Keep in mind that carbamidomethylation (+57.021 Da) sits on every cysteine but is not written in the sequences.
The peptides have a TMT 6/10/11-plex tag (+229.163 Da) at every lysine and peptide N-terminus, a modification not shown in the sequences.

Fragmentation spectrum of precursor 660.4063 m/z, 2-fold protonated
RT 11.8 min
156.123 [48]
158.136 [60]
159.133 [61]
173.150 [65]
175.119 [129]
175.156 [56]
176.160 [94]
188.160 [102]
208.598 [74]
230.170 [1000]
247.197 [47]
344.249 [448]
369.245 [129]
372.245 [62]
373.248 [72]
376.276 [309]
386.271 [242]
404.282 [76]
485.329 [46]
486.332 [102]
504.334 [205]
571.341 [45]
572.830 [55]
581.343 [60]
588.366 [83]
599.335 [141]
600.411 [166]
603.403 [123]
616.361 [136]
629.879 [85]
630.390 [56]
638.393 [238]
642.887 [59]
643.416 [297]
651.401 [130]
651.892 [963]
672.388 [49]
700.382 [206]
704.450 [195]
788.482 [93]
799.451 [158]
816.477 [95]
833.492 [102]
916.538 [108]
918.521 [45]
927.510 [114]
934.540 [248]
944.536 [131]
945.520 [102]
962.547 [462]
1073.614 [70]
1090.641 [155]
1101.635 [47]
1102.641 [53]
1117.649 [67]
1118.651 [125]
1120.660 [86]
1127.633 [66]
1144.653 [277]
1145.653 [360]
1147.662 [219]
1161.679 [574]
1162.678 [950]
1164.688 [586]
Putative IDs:
1. RTETVQK, confident, 99%
Modified residues: only the fixed ones
Elemental formula: C51[13C]8H104N14[15N]2O17
Theoretical neutral mass: 1318.7974 Da
Precursor error: +0.5 ppm
Backbone bonds with an ion: 6 of 6
Protein match: Chloride intracellular channel protein 1 (CLIC1, O00299)
Residues: 51-57
Organism: Homo sapiens
Identified fragments:
156.123 [48] (?)
158.136 [60] (?)
159.133 [61] (?)
173.150 [65] (?)
175.119 [129] (?)
175.156 [56] (?)
176.160 [94] (?)
188.160 [102] (?)
208.598 [74] (?)
230.170 [1000] (whole tag)
247.197 [47] (?)
344.249 [448] (?)
369.245 [129] (?)
372.245 [62] (?)
373.248 [72] (?)
376.276 [309] (y1)
386.271 [242] (b1)
404.282 [76] (?)
485.329 [46] (?)
486.332 [102] (?)
504.334 [205] (y2)
571.341 [45] (?)
572.830 [55] (?)
581.343 [60] (?)
588.366 [83] (a3)
599.335 [141] (b3-17)
600.411 [166] (?)
603.403 [123] (y3)
616.361 [136] (b3)
629.879 [85] (?)
630.390 [56] (?)
638.393 [238] (?)
642.887 [59] (?)
643.416 [297] (?)
651.401 [130] (prec-18^2)
651.892 [963] (prec-17^2)
672.388 [49] (?)
700.382 [206] (b4-17)
704.450 [195] (y4)
788.482 [93] (a5)
799.451 [158] (b5-17)
816.477 [95] (b5)
833.492 [102] (y5)
916.538 [108] (y6-18)
918.521 [45] (?)
927.510 [114] (b6-17)
934.540 [248] (y6)
944.536 [131] (b6)
945.520 [102] (?)
962.547 [462] (?)
1073.614 [70] (?)
1090.641 [155] (?)
1101.635 [47] (?)
1102.641 [53] (?)
1117.649 [67] (?)
1118.651 [125] (?)
1120.660 [86] (?)
1127.633 [66] (?)
1144.653 [277] (?)
1145.653 [360] (?)
1147.662 [219] (?)
1161.679 [574] (?)
1162.678 [950] (?)
1164.688 [586] (?)

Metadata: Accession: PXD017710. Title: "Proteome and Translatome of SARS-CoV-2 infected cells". Derived from Homo sapiens. Sample details: run type: fraction series; material: cells; fraction: 4. The digest was prepared with trypsin. Instrument: Q Exactive HF, HCD.